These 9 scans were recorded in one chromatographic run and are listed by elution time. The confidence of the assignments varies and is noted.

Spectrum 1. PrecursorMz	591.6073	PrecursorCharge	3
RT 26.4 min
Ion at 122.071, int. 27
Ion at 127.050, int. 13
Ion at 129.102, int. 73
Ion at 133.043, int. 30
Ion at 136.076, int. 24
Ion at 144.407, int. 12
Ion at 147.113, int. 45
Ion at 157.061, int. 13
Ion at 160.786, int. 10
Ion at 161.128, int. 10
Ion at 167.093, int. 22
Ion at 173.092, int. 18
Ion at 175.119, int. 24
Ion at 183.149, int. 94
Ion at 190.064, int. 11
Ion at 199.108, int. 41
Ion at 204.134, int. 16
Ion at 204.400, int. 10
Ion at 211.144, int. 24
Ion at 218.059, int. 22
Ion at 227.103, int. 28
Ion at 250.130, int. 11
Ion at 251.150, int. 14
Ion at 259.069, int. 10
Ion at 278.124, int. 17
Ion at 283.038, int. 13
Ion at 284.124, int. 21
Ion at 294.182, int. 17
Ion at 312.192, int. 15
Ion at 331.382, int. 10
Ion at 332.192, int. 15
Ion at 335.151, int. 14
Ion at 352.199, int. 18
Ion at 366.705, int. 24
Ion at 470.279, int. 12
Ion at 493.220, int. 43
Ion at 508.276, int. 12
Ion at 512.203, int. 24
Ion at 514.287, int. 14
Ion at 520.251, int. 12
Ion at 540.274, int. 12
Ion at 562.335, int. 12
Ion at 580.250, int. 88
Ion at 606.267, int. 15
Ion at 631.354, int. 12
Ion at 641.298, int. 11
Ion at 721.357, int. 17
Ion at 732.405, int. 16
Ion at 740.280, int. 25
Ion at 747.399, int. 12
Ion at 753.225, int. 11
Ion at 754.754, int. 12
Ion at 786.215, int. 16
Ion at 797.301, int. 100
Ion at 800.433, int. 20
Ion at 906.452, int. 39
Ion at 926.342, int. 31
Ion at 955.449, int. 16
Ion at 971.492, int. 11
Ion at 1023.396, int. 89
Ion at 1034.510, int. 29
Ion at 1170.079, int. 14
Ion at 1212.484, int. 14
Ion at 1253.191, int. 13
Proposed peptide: PITIHSTPEGC(+57.02)SSAC(+57.02)R (near certain, 99%)
Mass error: +1.1 ppm
Matched intensity: 55%
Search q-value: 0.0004
Organism: Sparus aurata
Observed mass: 1771.800 Da
Fragment ions:
Ion at 122.071, int. 27 (?)
Ion at 127.050, int. 13 (?)
Ion at 129.102, int. 73 (?)
Ion at 133.043, int. 30 (imm(C(cam)))
Ion at 136.076, int. 24 (?)
Ion at 144.407, int. 12 (?)
Ion at 147.113, int. 45 (?)
Ion at 157.061, int. 13 (?)
Ion at 160.786, int. 10 (?)
Ion at 161.128, int. 10 (?)
Ion at 167.093, int. 22 (?)
Ion at 173.092, int. 18 (?)
Ion at 175.119, int. 24 (y1)
Ion at 183.149, int. 94 (a2)
Ion at 190.064, int. 11 (int(GC(+57.02)-28))
Ion at 199.108, int. 41 (int(TP))
Ion at 204.134, int. 16 (?)
Ion at 204.400, int. 10 (?)
Ion at 211.144, int. 24 (b2)
Ion at 218.059, int. 22 (int(GC(+57.02)))
Ion at 227.103, int. 28 (int(PE))
Ion at 250.130, int. 11 (?)
Ion at 251.150, int. 14 (int(IH))
Ion at 259.069, int. 10 (?)
Ion at 278.124, int. 17 (?)
Ion at 283.038, int. 13 (?)
Ion at 284.124, int. 21 (int(PEG))
Ion at 294.182, int. 17 (b3-18)
Ion at 312.192, int. 15 (b3)
Ion at 331.382, int. 10 (?)
Ion at 332.192, int. 15 (?)
Ion at 335.151, int. 14 (y2)
Ion at 352.199, int. 18 (int(TIH))
Ion at 366.705, int. 24 (b7-18^2)
Ion at 470.279, int. 12 (?)
Ion at 493.220, int. 43 (y4)
Ion at 508.276, int. 12 (?)
Ion at 512.203, int. 24 (y9^2)
Ion at 514.287, int. 14 (?)
Ion at 520.251, int. 12 (?)
Ion at 540.274, int. 12 (?)
Ion at 562.335, int. 12 (b5)
Ion at 580.250, int. 88 (y5)
Ion at 606.267, int. 15 (?)
Ion at 631.354, int. 12 (b6-18)
Ion at 641.298, int. 11 (?)
Ion at 721.357, int. 17 (?)
Ion at 732.405, int. 16 (b7-18)
Ion at 740.280, int. 25 (y6)
Ion at 747.399, int. 12 (?)
Ion at 753.225, int. 11 (?)
Ion at 754.754, int. 12 (?)
Ion at 786.215, int. 16 (?)
Ion at 797.301, int. 100 (y7)
Ion at 800.433, int. 20 (?)
Ion at 906.452, int. 39 (?)
Ion at 926.342, int. 31 (y8)
Ion at 955.449, int. 16 (?)
Ion at 971.492, int. 11 (?)
Ion at 1023.396, int. 89 (y9)
Ion at 1034.510, int. 29 (?)
Ion at 1170.079, int. 14 (?)
Ion at 1212.484, int. 14 (?)
Ion at 1253.191, int. 13 (?)

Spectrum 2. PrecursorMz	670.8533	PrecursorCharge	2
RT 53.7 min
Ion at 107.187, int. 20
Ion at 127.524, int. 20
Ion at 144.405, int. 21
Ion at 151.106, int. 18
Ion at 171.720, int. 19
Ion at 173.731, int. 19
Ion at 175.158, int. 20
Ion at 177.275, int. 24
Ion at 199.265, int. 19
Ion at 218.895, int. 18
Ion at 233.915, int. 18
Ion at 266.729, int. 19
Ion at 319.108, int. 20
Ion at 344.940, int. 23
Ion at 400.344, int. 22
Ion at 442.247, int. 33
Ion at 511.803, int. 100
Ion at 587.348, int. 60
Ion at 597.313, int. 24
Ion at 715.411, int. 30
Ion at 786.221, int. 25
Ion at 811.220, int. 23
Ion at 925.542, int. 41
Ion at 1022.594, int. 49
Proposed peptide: C(+57.02)GTPPIQPLTTR (very likely, 90%)
Mass error: +0.2 ppm
Matched intensity: 44%
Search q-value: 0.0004
Organism: Sparus aurata
Observed mass: 1339.692 Da
Fragment ions:
Ion at 107.187, int. 20 (?)
Ion at 127.524, int. 20 (?)
Ion at 144.405, int. 21 (?)
Ion at 151.106, int. 18 (?)
Ion at 171.720, int. 19 (?)
Ion at 173.731, int. 19 (?)
Ion at 175.158, int. 20 (?)
Ion at 177.275, int. 24 (?)
Ion at 199.265, int. 19 (?)
Ion at 218.895, int. 18 (?)
Ion at 233.915, int. 18 (?)
Ion at 266.729, int. 19 (?)
Ion at 319.108, int. 20 (b3)
Ion at 344.940, int. 23 (?)
Ion at 400.344, int. 22 (?)
Ion at 442.247, int. 33 (?)
Ion at 511.803, int. 100 (y9^2)
Ion at 587.348, int. 60 (y5)
Ion at 597.313, int. 24 (?)
Ion at 715.411, int. 30 (y6)
Ion at 786.221, int. 25 (?)
Ion at 811.220, int. 23 (?)
Ion at 925.542, int. 41 (y8)
Ion at 1022.594, int. 49 (y9)

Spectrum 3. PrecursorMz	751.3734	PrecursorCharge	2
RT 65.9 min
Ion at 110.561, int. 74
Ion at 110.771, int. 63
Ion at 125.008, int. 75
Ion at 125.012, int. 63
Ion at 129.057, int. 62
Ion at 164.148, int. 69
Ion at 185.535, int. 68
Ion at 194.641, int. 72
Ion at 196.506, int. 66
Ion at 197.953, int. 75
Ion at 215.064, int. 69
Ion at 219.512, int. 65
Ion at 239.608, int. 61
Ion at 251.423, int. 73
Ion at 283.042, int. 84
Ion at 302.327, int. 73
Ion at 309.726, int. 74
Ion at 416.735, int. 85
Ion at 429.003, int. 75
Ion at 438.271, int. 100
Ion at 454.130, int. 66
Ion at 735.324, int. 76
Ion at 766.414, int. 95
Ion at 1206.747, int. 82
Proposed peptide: LGLRNPDVC(+57.02)WDR picked at isotope +1 (toss-up, 45%); else something unlisted (toss-up, 55%)
Observed mass: 1500.732 Da (M+1 peak)
Fragment ions:
Ion at 110.561, int. 74 (?)
Ion at 110.771, int. 63 (?)
Ion at 125.008, int. 75 (?)
Ion at 125.012, int. 63 (?)
Ion at 129.057, int. 62 (?)
Ion at 164.148, int. 69 (?)
Ion at 185.535, int. 68 (?)
Ion at 194.641, int. 72 (?)
Ion at 196.506, int. 66 (?)
Ion at 197.953, int. 75 (?)
Ion at 215.064, int. 69 (?)
Ion at 219.512, int. 65 (?)
Ion at 239.608, int. 61 (?)
Ion at 251.423, int. 73 (?)
Ion at 283.042, int. 84 (?)
Ion at 302.327, int. 73 (?)
Ion at 309.726, int. 74 (?)
Ion at 416.735, int. 85 (?)
Ion at 429.003, int. 75 (?)
Ion at 438.271, int. 100 (?)
Ion at 454.130, int. 66 (?)
Ion at 735.324, int. 76 (y5)
Ion at 766.414, int. 95 (b7)
Ion at 1206.747, int. 82 (?)

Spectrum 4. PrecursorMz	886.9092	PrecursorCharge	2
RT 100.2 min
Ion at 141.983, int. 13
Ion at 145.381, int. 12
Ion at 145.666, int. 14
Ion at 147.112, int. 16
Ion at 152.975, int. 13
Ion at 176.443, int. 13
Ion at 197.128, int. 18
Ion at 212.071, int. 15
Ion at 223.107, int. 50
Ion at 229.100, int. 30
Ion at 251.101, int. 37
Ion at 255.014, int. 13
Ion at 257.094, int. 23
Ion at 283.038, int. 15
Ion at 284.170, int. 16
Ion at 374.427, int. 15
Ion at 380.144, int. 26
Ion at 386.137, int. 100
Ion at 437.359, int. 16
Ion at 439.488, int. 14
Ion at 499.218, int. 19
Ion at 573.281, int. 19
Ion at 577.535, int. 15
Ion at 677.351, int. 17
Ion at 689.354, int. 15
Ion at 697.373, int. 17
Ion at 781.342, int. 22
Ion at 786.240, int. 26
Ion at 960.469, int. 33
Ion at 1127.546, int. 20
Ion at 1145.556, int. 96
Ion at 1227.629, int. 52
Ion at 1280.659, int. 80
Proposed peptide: C(+39.99)IELEPDNATTYVHK (toss-up, 40%); else something unlisted (toss-up, 60%)
Observed mass: 1771.804 Da
Fragment ions:
Ion at 141.983, int. 13 (?)
Ion at 145.381, int. 12 (?)
Ion at 145.666, int. 14 (?)
Ion at 147.112, int. 16 (y1)
Ion at 152.975, int. 13 (?)
Ion at 176.443, int. 13 (?)
Ion at 197.128, int. 18 (?)
Ion at 212.071, int. 15 (?)
Ion at 223.107, int. 50 (?)
Ion at 229.100, int. 30 (a2)
Ion at 251.101, int. 37 (?)
Ion at 255.014, int. 13 (?)
Ion at 257.094, int. 23 (b2)
Ion at 283.038, int. 15 (?)
Ion at 284.170, int. 16 (y2)
Ion at 374.427, int. 15 (?)
Ion at 380.144, int. 26 (?)
Ion at 386.137, int. 100 (b3)
Ion at 437.359, int. 16 (?)
Ion at 439.488, int. 14 (?)
Ion at 499.218, int. 19 (b4)
Ion at 573.281, int. 19 (y10^2)
Ion at 577.535, int. 15 (?)
Ion at 677.351, int. 17 (?)
Ion at 689.354, int. 15 (?)
Ion at 697.373, int. 17 (?)
Ion at 781.342, int. 22 (?)
Ion at 786.240, int. 26 (?)
Ion at 960.469, int. 33 (?)
Ion at 1127.546, int. 20 (y10-18)
Ion at 1145.556, int. 96 (y10)
Ion at 1227.629, int. 52 (?)
Ion at 1280.659, int. 80 (?)

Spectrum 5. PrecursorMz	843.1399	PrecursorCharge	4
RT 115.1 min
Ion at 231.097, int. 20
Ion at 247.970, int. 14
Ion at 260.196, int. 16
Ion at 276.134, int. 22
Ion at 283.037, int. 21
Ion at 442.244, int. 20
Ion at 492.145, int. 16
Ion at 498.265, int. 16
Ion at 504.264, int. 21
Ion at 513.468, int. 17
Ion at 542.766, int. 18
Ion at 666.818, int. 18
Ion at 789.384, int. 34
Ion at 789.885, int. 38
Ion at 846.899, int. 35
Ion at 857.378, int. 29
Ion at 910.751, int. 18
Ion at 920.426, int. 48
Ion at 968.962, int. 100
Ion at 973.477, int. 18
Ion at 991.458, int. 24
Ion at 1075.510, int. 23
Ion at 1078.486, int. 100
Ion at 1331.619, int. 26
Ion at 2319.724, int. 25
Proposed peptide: LDHNTEFFTEAQPFN(+0.98)GRPNSMQVYIPC(+57.02)R (toss-up, 50%); else LDHNTEFFTEAQPFNGRPN(+0.98)SMQVYIPC(+57.02)R (long shot, 5%); else something unlisted (toss-up, 45%)
The site of the modification is ambiguous.
Observed mass: 3368.530 Da
Fragment ions under the best match:
Ion at 231.097, int. 20 (?)
Ion at 247.970, int. 14 (?)
Ion at 260.196, int. 16 (?)
Ion at 276.134, int. 22 (?)
Ion at 283.037, int. 21 (?)
Ion at 442.244, int. 20 (?)
Ion at 492.145, int. 16 (?)
Ion at 498.265, int. 16 (?)
Ion at 504.264, int. 21 (?)
Ion at 513.468, int. 17 (?)
Ion at 542.766, int. 18 (?)
Ion at 666.818, int. 18 (?)
Ion at 789.384, int. 34 (y13^2)
Ion at 789.885, int. 38 (y13^2 13C)
Ion at 846.899, int. 35 (y14^2)
Ion at 857.378, int. 29 (b7)
Ion at 910.751, int. 18 (?)
Ion at 920.426, int. 48 (y15^2)
Ion at 968.962, int. 100 (y16^2)
Ion at 973.477, int. 18 (?)
Ion at 991.458, int. 24 (?)
Ion at 1075.510, int. 23 (?)
Ion at 1078.486, int. 100 (?)
Ion at 1331.619, int. 26 (b23^2)
Ion at 2319.724, int. 25 (?)

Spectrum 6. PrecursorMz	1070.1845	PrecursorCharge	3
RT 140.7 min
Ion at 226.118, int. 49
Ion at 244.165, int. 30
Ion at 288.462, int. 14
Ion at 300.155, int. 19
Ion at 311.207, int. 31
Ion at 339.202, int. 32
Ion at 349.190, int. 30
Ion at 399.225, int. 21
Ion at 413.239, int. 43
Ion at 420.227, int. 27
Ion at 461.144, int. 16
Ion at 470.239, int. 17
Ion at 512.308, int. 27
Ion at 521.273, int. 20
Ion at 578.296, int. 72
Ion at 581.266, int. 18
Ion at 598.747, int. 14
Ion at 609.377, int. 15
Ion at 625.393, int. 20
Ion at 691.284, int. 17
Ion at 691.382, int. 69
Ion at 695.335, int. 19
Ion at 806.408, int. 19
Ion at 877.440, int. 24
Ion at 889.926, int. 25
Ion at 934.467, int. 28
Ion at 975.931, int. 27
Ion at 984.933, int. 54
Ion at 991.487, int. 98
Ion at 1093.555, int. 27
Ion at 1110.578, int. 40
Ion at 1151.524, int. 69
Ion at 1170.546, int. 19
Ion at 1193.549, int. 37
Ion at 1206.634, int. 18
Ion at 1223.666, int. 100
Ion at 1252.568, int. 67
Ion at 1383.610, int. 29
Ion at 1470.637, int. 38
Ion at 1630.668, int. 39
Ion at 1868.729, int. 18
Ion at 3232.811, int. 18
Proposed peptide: IVAEVLEQNNLP(+15.99)GAIC(+57.02)SMTC(+57.02)GGADIGTAMAK picked at isotope +1 (very likely, 90%)
Matched intensity: 67%
Organism: Sparus aurata
Observed mass: 3207.532 Da (M+1 peak)
Fragment ions:
Ion at 226.118, int. 49 (?)
Ion at 244.165, int. 30 (?)
Ion at 288.462, int. 14 (?)
Ion at 300.155, int. 19 (int(VAE))
Ion at 311.207, int. 31 (?)
Ion at 339.202, int. 32 (?)
Ion at 349.190, int. 30 (y3)
Ion at 399.225, int. 21 (int(VAEV))
Ion at 413.239, int. 43 (b4)
Ion at 420.227, int. 27 (y4)
Ion at 461.144, int. 16 (?)
Ion at 470.239, int. 17 (?)
Ion at 512.308, int. 27 (b5)
Ion at 521.273, int. 20 (y5)
Ion at 578.296, int. 72 (y6)
Ion at 581.266, int. 18 (?)
Ion at 598.747, int. 14 (?)
Ion at 609.377, int. 15 (?)
Ion at 625.393, int. 20 (b6)
Ion at 691.284, int. 17 (?)
Ion at 691.382, int. 69 (y7)
Ion at 695.335, int. 19 (?)
Ion at 806.408, int. 19 (y8)
Ion at 877.440, int. 24 (y9)
Ion at 889.926, int. 25 (?)
Ion at 934.467, int. 28 (y10)
Ion at 975.931, int. 27 (?)
Ion at 984.933, int. 54 (?)
Ion at 991.487, int. 98 (y11)
Ion at 1093.555, int. 27 (b10-17)
Ion at 1110.578, int. 40 (b10)
Ion at 1151.524, int. 69 (y12)
Ion at 1170.546, int. 19 (?)
Ion at 1193.549, int. 37 (?)
Ion at 1206.634, int. 18 (b11-17)
Ion at 1223.666, int. 100 (b11)
Ion at 1252.568, int. 67 (y13)
Ion at 1383.610, int. 29 (y14)
Ion at 1470.637, int. 38 (y15)
Ion at 1630.668, int. 39 (y16)
Ion at 1868.729, int. 18 (?)
Ion at 3232.811, int. 18 (?)

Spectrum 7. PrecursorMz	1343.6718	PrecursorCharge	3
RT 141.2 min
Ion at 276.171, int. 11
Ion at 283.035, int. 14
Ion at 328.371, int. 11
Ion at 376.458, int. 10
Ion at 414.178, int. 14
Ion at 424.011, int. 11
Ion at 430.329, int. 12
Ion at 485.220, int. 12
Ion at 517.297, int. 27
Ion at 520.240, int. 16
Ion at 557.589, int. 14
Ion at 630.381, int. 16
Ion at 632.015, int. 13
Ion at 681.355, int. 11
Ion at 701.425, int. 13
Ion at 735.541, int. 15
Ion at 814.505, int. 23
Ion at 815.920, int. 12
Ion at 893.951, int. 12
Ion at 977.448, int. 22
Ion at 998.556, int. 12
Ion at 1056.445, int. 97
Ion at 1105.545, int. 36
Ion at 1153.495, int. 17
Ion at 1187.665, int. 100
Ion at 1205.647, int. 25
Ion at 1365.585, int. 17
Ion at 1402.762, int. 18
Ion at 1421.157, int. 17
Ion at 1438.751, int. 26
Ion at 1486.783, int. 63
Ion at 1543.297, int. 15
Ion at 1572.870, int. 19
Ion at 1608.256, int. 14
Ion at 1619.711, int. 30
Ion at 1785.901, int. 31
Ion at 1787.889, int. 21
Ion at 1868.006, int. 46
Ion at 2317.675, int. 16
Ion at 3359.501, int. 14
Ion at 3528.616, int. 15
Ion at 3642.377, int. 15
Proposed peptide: FKEDFTC(+57.02)QPPGGPSAPC(+57.02)GVKPQAGIVDPFELALQLEK picked at isotope +1 (very likely, 90%)
Matched intensity: 53%
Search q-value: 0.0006
Organism: Sparus aurata
Observed mass: 4027.994 Da (M+1 peak)
Fragment ions:
Ion at 276.171, int. 11 (b2)
Ion at 283.035, int. 14 (?)
Ion at 328.371, int. 11 (?)
Ion at 376.458, int. 10 (?)
Ion at 414.178, int. 14 (int(PC(+57.02)GV))
Ion at 424.011, int. 11 (?)
Ion at 430.329, int. 12 (?)
Ion at 485.220, int. 12 (?)
Ion at 517.297, int. 27 (y4)
Ion at 520.240, int. 16 (b4)
Ion at 557.589, int. 14 (?)
Ion at 630.381, int. 16 (y5)
Ion at 632.015, int. 13 (?)
Ion at 681.355, int. 11 (?)
Ion at 701.425, int. 13 (y6)
Ion at 735.541, int. 15 (?)
Ion at 814.505, int. 23 (y7)
Ion at 815.920, int. 12 (?)
Ion at 893.951, int. 12 (?)
Ion at 977.448, int. 22 (?)
Ion at 998.556, int. 12 (y18^2)
Ion at 1056.445, int. 97 (b8)
Ion at 1105.545, int. 36 (?)
Ion at 1153.495, int. 17 (b9)
Ion at 1187.665, int. 100 (y10)
Ion at 1205.647, int. 25 (?)
Ion at 1365.585, int. 17 (?)
Ion at 1402.762, int. 18 (?)
Ion at 1421.157, int. 17 (b27^2)
Ion at 1438.751, int. 26 (?)
Ion at 1486.783, int. 63 (y29^2)
Ion at 1543.297, int. 15 (?)
Ion at 1572.870, int. 19 (?)
Ion at 1608.256, int. 14 (?)
Ion at 1619.711, int. 30 (b15)
Ion at 1785.901, int. 31 (?)
Ion at 1787.889, int. 21 (?)
Ion at 1868.006, int. 46 (y17)
Ion at 2317.675, int. 16 (?)
Ion at 3359.501, int. 14 (?)
Ion at 3528.616, int. 15 (?)
Ion at 3642.377, int. 15 (?)

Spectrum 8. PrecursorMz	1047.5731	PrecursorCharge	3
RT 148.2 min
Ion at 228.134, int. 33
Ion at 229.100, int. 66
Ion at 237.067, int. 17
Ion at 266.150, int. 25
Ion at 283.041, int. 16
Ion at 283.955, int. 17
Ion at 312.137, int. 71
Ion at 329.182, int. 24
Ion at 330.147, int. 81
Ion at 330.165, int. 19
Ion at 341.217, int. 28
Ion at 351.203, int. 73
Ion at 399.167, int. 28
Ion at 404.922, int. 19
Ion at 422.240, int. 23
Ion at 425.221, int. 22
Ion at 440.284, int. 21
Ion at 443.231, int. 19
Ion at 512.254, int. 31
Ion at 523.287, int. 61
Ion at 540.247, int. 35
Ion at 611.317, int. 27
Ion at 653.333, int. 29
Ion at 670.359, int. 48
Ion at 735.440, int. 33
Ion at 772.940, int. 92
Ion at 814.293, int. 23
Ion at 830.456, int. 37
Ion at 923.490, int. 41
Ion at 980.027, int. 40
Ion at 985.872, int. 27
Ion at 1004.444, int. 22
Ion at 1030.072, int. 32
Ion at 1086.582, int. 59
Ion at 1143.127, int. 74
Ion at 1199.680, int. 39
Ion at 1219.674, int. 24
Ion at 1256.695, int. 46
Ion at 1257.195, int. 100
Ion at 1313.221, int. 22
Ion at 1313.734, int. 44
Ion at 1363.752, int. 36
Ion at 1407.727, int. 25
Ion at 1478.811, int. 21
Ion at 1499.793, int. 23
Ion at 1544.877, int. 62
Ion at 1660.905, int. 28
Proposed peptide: VSPMTINLINVLADN(+0.98)GRLPLTGDVITAFGK (very likely, 90%)
Mass error: +0.7 ppm
Matched intensity: 74%
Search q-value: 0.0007
Observed mass: 3139.697 Da
Fragment ions:
Ion at 228.134, int. 33 (int(IN))
Ion at 229.100, int. 66 (int(PM))
Ion at 237.067, int. 17 (?)
Ion at 266.150, int. 25 (b3-18)
Ion at 283.041, int. 16 (?)
Ion at 283.955, int. 17 (?)
Ion at 312.137, int. 71 (int(PMT-18))
Ion at 329.182, int. 24 (int(TIN))
Ion at 330.147, int. 81 (int(PMT))
Ion at 330.165, int. 19 (?)
Ion at 341.217, int. 28 (int(INL))
Ion at 351.203, int. 73 (y3)
Ion at 399.167, int. 28 (?)
Ion at 404.922, int. 19 (?)
Ion at 422.240, int. 23 (y4)
Ion at 425.221, int. 22 (?)
Ion at 440.284, int. 21 (int(LINV))
Ion at 443.231, int. 19 (int(PMTI))
Ion at 512.254, int. 31 (?)
Ion at 523.287, int. 61 (y5)
Ion at 540.247, int. 35 (?)
Ion at 611.317, int. 27 (b6-18)
Ion at 653.333, int. 29 (?)
Ion at 670.359, int. 48 (int(PMTINL))
Ion at 735.440, int. 33 (y7)
Ion at 772.940, int. 92 (y15^2)
Ion at 814.293, int. 23 (?)
Ion at 830.456, int. 37 (y16^2)
Ion at 923.490, int. 41 (y18^2)
Ion at 980.027, int. 40 (y19^2)
Ion at 985.872, int. 27 (?)
Ion at 1004.444, int. 22 (?)
Ion at 1030.072, int. 32 (?)
Ion at 1086.582, int. 59 (y21^2)
Ion at 1143.127, int. 74 (y22^2)
Ion at 1199.680, int. 39 (y23^2)
Ion at 1219.674, int. 24 (?)
Ion at 1256.695, int. 46 (y24^2)
Ion at 1257.195, int. 100 (y24^2 13C)
Ion at 1313.221, int. 22 (y25^2)
Ion at 1313.734, int. 44 (y13-18)
Ion at 1363.752, int. 36 (y26^2)
Ion at 1407.727, int. 25 (?)
Ion at 1478.811, int. 21 (?)
Ion at 1499.793, int. 23 (?)
Ion at 1544.877, int. 62 (y15)
Ion at 1660.905, int. 28 (?)

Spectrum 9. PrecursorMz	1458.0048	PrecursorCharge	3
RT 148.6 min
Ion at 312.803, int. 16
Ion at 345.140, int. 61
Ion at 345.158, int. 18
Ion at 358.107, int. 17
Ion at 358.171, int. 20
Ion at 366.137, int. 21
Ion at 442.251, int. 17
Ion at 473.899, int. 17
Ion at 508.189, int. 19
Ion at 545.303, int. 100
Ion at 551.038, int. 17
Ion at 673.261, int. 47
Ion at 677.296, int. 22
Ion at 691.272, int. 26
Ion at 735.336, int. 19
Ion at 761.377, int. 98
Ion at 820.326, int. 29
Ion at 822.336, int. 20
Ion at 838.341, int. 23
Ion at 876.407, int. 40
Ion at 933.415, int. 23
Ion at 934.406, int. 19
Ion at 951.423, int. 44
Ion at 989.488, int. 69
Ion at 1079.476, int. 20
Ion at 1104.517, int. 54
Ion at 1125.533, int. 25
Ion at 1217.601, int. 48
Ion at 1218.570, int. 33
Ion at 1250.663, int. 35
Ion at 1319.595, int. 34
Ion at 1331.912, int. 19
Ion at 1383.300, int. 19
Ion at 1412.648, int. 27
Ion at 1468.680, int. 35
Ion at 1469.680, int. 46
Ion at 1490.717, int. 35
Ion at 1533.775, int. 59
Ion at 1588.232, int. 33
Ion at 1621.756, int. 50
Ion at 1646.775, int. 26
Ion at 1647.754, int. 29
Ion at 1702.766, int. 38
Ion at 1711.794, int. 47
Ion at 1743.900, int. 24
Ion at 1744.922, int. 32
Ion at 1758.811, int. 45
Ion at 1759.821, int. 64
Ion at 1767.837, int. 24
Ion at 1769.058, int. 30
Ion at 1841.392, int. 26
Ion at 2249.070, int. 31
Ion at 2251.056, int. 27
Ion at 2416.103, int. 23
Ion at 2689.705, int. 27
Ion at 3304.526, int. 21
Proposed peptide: unassigned
Observed mass: 4370.993 Da

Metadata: Biological source: Sparus aurata. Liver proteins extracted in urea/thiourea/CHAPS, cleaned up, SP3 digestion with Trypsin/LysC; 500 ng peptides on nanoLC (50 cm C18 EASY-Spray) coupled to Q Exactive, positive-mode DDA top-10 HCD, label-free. Recorded for this sample: material: liver; trial: net handling; time: 45 days. The digestion used trypsin. The instrument in this experiment was Q Exactive.